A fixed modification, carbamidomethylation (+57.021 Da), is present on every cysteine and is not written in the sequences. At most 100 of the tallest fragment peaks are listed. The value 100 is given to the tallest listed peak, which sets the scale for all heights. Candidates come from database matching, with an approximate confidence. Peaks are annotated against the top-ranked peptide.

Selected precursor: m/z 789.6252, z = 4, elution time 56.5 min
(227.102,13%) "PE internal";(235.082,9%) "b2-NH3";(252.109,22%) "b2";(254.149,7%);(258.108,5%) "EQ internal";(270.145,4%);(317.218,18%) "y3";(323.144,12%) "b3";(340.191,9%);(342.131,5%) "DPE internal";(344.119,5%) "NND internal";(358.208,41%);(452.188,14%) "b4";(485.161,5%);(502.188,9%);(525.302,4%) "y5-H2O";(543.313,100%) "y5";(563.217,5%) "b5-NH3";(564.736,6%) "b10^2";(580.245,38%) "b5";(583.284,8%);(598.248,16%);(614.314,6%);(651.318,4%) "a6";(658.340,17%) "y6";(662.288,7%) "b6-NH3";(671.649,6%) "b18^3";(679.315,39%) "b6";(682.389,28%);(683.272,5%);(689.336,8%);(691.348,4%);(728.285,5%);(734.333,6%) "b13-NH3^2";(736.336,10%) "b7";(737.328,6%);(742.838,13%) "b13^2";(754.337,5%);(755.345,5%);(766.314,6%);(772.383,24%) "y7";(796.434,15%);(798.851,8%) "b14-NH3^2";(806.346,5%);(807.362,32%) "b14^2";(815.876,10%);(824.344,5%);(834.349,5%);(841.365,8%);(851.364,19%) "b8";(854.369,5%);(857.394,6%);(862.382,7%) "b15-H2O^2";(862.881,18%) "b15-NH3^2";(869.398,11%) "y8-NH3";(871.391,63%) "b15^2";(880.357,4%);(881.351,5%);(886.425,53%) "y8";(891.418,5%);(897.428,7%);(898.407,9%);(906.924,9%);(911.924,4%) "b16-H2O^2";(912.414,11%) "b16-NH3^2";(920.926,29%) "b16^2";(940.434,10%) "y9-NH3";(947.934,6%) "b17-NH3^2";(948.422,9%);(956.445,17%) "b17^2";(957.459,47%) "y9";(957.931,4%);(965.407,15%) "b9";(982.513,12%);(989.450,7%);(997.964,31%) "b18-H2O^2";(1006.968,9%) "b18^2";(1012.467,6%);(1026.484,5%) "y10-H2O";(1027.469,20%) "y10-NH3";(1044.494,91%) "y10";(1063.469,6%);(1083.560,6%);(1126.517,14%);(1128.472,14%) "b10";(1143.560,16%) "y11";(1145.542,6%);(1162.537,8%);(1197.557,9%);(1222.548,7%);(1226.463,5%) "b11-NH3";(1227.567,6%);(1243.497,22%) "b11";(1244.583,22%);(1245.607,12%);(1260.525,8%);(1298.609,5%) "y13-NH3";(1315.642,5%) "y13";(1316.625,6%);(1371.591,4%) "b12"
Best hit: NHAEQVGDNYDKIEQVATVSANNDPEIGK
How sure: 0.99
PTMs: none; Calculated monoisotopic mass: 3154.4803 Da; Error: -2.7 ppm; Explained intensity: 69%; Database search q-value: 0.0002; Protein: Chaperonin GroEL (groL, D8DZI6); Location: 132-160; Species: Segatella baroniae; Precursor neutral mass: 3154.472 Da; Order taken from the database: N1-H2, P25-E26, I27-K29

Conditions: Taxonomy: Segatella baroniae B14. Sample details: strain: B14; material: cells; medium: M2-B. The peptides result from digestion with trypsin. Instrument = Q Exactive HF; fragmentation = HCD.